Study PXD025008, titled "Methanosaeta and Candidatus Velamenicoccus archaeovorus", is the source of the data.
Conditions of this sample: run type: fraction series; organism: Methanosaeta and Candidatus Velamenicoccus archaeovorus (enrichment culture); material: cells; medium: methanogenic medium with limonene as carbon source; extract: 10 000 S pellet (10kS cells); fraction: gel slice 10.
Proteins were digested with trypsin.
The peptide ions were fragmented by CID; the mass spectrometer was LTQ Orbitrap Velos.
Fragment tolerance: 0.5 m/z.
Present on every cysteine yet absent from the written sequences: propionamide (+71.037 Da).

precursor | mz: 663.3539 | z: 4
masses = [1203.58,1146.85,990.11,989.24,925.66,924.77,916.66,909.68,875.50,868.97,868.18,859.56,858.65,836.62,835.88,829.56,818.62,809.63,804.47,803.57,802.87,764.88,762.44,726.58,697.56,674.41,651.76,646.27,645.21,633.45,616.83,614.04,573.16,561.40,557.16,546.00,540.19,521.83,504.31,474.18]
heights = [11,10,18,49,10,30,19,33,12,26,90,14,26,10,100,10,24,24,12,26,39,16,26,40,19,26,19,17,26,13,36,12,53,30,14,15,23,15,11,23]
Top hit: AKIEDMIKEIESM[Oxidation]TVLELSDLVK
Confidence: 0.65
Competing matches: AKIEDM[Oxidation]IKEIESMTVLELSDLVK - 0.35
Observed mass: 2649.386 Da
Fragment annotation for the first candidate:
mz,ion
835.88,b22³⁺
868.18,b15²⁺
989.24,b17²⁺
726.58,b19³⁺
802.87,b21³⁺
616.83,b16³⁺
924.77,b16²⁺
561.40,y5
674.41,y6
803.57,y7
809.63,b14-H2O²⁺
818.62,b14²⁺
474.18,y4
697.56,b18³⁺
916.66,y8
764.88,b20³⁺
557.16,b5
804.47,y7 iso1
1203.58,b21²⁺
1146.85,b20²⁺